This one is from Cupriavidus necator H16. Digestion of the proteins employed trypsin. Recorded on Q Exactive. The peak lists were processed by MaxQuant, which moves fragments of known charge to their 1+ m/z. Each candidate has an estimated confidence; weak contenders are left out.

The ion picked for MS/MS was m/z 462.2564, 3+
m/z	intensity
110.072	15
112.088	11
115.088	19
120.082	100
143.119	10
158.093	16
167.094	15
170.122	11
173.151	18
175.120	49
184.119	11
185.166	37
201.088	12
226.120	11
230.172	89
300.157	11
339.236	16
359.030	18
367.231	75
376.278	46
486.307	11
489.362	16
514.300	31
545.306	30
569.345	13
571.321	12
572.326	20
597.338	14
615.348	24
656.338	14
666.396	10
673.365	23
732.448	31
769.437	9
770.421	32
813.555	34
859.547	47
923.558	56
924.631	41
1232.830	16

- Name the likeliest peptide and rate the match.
  [+229.1629]-HFTPQDALAR (high)

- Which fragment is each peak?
  175.120 y1 +R, 545.306 y5, 673.365 y6 +Q, 770.421 y7 +P, 367.231 b1 +[+229.1629]-H, 184.119 b1^2, 514.300 b2 +F, 615.348 b3 +T, 158.093 y1-17, 656.338 y6-17, 597.338 b3-18, 339.236 a1, 486.307 a2, 226.120 internal PQ, 300.157 internal DAL, 110.072 H immonium, 112.088 R-17 immonium, 120.082 F immonium, 230.172 intact tag